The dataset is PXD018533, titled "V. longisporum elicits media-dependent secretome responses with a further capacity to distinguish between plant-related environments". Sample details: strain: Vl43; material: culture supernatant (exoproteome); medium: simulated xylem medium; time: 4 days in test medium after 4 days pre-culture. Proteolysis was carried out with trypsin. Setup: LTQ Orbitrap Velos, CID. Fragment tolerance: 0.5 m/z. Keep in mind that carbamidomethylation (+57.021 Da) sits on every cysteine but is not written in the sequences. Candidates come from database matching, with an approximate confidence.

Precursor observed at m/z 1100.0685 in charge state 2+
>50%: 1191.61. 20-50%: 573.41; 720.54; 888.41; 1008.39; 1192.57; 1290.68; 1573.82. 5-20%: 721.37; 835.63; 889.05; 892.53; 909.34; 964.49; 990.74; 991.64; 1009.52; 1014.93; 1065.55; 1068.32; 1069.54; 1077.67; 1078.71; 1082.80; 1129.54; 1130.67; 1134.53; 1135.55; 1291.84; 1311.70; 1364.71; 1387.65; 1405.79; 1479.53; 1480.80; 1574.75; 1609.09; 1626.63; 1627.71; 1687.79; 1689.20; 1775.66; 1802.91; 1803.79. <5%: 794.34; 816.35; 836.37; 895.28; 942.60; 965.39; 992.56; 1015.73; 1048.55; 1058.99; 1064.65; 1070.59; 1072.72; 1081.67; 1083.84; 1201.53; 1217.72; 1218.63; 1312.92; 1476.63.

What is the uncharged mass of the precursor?
2198.122 Da, found by subtracting 1.00728 from the m/z and multiplying the difference by 2.

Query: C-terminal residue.
It is arginine (R).

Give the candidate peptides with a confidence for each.
LGLIDNPADVGGLEDFPTVTR - 99%

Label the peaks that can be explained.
{"573.41": "y5", "720.54": "y6", "721.37": "y6 iso1", "794.34": "b8", "835.63": "y7 or y16-H2O^2", "892.53": "b9-NH3", "909.34": "b9", "964.49": "y8", "965.39": "y8 iso1", "1008.39": "b10", "1009.52": "b10 iso1", "1014.93": "y19^2", "1048.55": "b11-NH3", "1065.55": "b11", "1077.67": "y9", "1078.71": "y9 iso1", "1134.53": "y10", "1135.55": "y10 iso1", "1191.61": "y11", "1192.57": "y11 iso1", "1217.72": "b13-H2O", "1218.63": "b13-NH3", "1290.68": "y12", "1291.84": "y12 iso1", "1364.71": "b14", "1387.65": "y13-H2O", "1405.79": "y13", "1476.63": "y14", "1479.53": "b15", "1573.82": "y15", "1574.75": "y15 iso1", "1626.63": "b16", "1627.71": "b16 iso1", "1687.79": "y16", "1802.91": "y17", "1803.79": "y17 iso1"}